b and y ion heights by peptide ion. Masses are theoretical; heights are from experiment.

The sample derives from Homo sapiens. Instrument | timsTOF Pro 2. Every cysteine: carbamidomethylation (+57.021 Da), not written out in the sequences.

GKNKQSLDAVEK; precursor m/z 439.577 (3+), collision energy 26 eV
276.155: 75 <y2>
381.206: 66 <y7^2>
428.262: 79 <b4>
436.235: 76 <b8^2>
446.261: 100 <y4>
471.754: 26 <b9^2>
556.320: 40 <b5>
561.288: 90 <y5>
566.304: 54 <y10^2>
643.352: 28 <b6>
674.372: 20 <y6>
761.404: 48 <y7>
889.463: 23 <y8>
942.500: 38 <b9>

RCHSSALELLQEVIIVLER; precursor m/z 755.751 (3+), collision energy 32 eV
350.153: 69 <b6^2>
371.745: 41 <y6^2>
406.695: 29 <b7^2>
417.246: 36 <y3>
421.279: 33 <y7^2>
454.198: 29 <b3>
471.217: 82 <b8^2>
516.314: 62 <y4>
527.759: 33 <b9^2>
541.230: 28 <b4>
584.301: 19 <b10^2>
606.372: 73 <y10^2>
628.262: 16 <b5>
629.398: 51 <y5>
648.330: 52 <b11^2>
699.299: 31 <b6>
712.851: 64 <b12^2>
727.435: 4 <y12^2>
742.482: 100 <y6>
762.385: 26 <b13^2>
812.383: 22 <b7>
818.927: 39 <b14^2>
841.551: 23 <y7>
875.469: 40 <b15^2>
925.004: 56 <b16^2>
941.426: 26 <b8>
970.593: 36 <y8>
1054.510: 19 <b9>
1098.652: 27 <y9>
1167.594: 16 <b10>
1211.736: 9 <y10>
1324.820: 8 <y11>

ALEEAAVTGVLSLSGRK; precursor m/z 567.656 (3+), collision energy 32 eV
280.679: 32 <y5^2>
303.214: 23 <y2>
314.171: 26 <b3>
430.272: 31 <y8^2>
447.267: 38 <y4>
509.306: 55 <y10^2>
514.251: 54 <b5>
558.840: 47 <y11^2>
560.352: 51 <y5>
585.288: 53 <b6>
629.878: 48 <y13^2>
647.383: 34 <y6>
684.356: 19 <b7>
694.399: 33 <y14^2>
758.920: 62 <y15^2>
760.468: 100 <y7>
815.462: 41 <y16^2>
842.425: 21 <b9>
859.536: 19 <y8>
916.557: 60 <y9>
1017.605: 36 <y10>
1116.674: 30 <y11>
1187.711: 5 <y12>
1516.833: 8 <y15>

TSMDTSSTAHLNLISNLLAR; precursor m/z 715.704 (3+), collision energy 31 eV
393.745: 54 <y7^2>
435.154: 61 <b4>
536.202: 75 <b5>
563.851: 69 <y10^2>
673.399: 73 <y6>
761.939: 82 <y14^2>
786.483: 10 <y7>
805.455: 56 <y15^2>
855.979: 41 <y16^2>
913.492: 84 <y17^2>
979.012: 100 <y18^2>
1126.694: 18 <y10>

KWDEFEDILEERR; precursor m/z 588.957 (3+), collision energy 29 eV
408.240: 58 <y6^2>
430.208: 54 <b3>
460.263: 31 <y3>
465.754: 27 <y7^2>
475.698: 30 <b7^2>
589.305: 25 <y4>
603.809: 25 <y9^2>
668.331: 32 <y10^2>
702.389: 32 <y5>
706.320: 17 <b5>
725.844: 100 <y11^2>
818.884: 27 <y12^2>
950.389: 36 <b7>
1176.557: 22 <b9>

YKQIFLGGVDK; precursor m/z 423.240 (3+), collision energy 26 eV
262.140: 31 <y2>
292.166: 19 <b2>
361.208: 29 <y3>
418.230: 46 <y4>
420.224: 20 <b3>
475.251: 100 <y5>
533.308: 31 <b4>
588.335: 23 <y6>
680.377: 20 <b5>
735.404: 24 <y7>

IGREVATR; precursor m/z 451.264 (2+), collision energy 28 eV
327.214: 25 <b3>
347.204: 24 <y3>
446.272: 100 <y4>
456.257: 24 <b4>
555.325: 61 <b5>
575.315: 42 <y5>
626.362: 71 <b6>
727.410: 20 <b7>
788.437: 25 <y7>

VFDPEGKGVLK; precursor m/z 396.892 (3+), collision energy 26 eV
414.253: 87 <y8^2>
416.287: 100 <y4>
544.382: 88 <y5>
601.403: 61 <y6>
730.446: 49 <y7>
827.499: 64 <y8>